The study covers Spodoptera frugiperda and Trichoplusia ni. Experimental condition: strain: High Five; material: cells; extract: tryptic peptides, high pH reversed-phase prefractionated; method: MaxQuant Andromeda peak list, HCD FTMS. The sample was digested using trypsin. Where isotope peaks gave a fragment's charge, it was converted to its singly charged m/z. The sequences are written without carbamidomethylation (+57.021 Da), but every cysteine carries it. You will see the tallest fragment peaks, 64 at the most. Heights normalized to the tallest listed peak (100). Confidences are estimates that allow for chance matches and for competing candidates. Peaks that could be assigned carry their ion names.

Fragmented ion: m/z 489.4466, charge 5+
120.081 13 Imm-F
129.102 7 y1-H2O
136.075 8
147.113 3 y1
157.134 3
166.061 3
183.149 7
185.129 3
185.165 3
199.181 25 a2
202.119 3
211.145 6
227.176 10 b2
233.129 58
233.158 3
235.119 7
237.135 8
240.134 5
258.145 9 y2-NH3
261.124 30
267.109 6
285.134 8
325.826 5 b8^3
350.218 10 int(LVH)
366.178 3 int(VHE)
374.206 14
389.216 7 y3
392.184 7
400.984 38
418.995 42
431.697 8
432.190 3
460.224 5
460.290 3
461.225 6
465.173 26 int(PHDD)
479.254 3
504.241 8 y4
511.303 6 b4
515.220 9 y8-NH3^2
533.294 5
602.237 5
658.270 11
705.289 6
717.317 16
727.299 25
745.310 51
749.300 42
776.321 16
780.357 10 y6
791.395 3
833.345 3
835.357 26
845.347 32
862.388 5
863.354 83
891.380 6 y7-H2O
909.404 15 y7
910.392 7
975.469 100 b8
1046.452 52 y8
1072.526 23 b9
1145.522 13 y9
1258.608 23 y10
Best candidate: LLFHPHDDPLLVHEFEDNQK - near certain, 99%
Mass error: -0.1 ppm
Bonds covered: 12 of 19
Measured neutral mass: 2442.197 Da
Stretches of unproven order: F3-H4, P5-D8, F15-E16, N18-Q19